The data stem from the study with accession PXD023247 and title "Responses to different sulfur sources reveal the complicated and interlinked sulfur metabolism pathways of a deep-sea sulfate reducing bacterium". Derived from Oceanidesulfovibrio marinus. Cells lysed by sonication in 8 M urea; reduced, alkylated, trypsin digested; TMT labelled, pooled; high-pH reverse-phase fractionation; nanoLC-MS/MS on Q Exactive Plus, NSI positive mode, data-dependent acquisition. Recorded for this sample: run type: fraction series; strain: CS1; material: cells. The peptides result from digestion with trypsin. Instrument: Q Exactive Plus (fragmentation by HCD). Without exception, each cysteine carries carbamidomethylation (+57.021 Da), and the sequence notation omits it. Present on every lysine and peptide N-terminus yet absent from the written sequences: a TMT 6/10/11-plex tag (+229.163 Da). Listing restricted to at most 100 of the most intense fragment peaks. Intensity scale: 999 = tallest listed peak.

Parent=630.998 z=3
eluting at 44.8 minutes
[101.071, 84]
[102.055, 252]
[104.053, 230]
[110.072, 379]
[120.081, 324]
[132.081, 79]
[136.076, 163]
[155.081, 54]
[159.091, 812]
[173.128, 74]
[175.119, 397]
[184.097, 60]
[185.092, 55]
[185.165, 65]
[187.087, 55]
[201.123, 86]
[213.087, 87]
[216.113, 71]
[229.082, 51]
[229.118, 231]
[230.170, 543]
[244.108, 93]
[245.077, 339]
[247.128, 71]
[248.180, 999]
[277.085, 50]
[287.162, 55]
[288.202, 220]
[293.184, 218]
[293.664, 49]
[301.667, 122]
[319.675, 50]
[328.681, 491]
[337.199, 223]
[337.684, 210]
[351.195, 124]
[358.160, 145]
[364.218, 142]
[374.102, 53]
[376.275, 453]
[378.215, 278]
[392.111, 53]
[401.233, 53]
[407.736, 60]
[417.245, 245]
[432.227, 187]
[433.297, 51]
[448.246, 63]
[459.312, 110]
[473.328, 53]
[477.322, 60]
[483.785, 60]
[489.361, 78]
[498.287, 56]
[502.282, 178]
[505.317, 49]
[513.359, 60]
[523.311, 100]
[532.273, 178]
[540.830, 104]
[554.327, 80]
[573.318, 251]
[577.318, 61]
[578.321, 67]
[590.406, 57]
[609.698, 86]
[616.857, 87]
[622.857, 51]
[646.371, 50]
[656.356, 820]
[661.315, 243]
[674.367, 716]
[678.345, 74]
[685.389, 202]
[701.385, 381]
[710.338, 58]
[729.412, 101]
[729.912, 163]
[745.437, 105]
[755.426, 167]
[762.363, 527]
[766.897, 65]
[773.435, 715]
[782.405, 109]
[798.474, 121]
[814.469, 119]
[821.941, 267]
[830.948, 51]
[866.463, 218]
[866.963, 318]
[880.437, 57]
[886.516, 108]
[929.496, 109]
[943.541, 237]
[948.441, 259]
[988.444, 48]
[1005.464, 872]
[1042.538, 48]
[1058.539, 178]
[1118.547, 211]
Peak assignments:
ion	m/z
y1 +R	175.119
y2 +L	288.202
y3 +E	417.245
y4 +D	532.273
y5 +E	661.315
y6 +T	762.363
y7 +W	948.441
y8 +G	1005.464
y9 +L	1118.547
b2 +GN	401.233
b3 +T	502.282
b4 +A	573.318
b5 +T	674.367
b6 +V	773.435
b7 +L	886.516
b8 +G	943.541
y8-NH3	988.444
b5-H2O	656.356
b6-H2O	755.426
a5	646.371
a6	745.437
internal DEL	358.160
immonium E	102.055
immonium W	159.091
intact tag	230.170
Best hit: GNTATVLGWTEDELR 99%
Formula: C79[13C]4H132N21[15N]O28; Calculated monoisotopic mass: 1889.9686 Da; Bonds covered: 13 of 14; Neutral mass: 1889.972 Da